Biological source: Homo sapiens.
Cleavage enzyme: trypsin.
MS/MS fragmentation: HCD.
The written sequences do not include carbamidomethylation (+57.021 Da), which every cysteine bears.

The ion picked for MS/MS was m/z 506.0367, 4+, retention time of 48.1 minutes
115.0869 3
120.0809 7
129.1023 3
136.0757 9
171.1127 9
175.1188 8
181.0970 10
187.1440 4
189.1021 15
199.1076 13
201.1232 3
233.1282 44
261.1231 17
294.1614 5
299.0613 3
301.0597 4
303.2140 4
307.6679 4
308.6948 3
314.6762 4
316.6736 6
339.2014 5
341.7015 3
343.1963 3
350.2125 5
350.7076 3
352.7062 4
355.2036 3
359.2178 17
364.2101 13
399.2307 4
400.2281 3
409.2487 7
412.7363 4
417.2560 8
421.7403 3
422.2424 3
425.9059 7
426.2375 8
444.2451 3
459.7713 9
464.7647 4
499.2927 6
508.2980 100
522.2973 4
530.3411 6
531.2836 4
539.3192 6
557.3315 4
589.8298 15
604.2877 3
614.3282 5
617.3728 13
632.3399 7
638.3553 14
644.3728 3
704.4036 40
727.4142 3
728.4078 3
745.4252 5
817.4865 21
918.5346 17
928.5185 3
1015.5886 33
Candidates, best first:
1. (+42.01)-FKVDLTPYPTISSINKR, very likely, 90%
Elemental formula: C93H149N23O27 | Calculated mass: 2020.0993 Da | Precursor mass error: +9.1 ppm | Matched intensity: 72% | Source protein: Maleylacetoacetate isomerase (GSTZ1, O43708) | Species: Homo sapiens | Measured neutral mass: 2020.118 Da | Order not fixed by the main ion series: F1-D4, L5-T6, I14-N15
Fragment matches:
* 120.08 = imm. F
* 136.08 = imm. Y
* 171.11 = internal TP-CO
* 175.12 = y1
* 181.10 = internal TP-H2O
* 199.11 = internal TP
* 201.12 = internal IS
* 233.13 = internal PY-CO
* 261.12 = internal PY
* 303.21 = y2
* 339.20 = y9 3+
* 343.20 = internal KVD
* 352.71 = y6 2+
* 409.25 = y7 2+
* 425.91 = y11 3+
* 426.24 = y11 3+ iso1
* 459.77 = y8 2+
* 499.29 = y9-H2O 2+
* 508.30 = y9 2+
* 530.34 = y4
* 589.83 = y10 2+
* 617.37 = y5
* 638.36 = y11 2+
* 704.40 = y6
* 745.43 = y13 2+
* 817.49 = y7
* 918.53 = y8
* 1015.59 = y9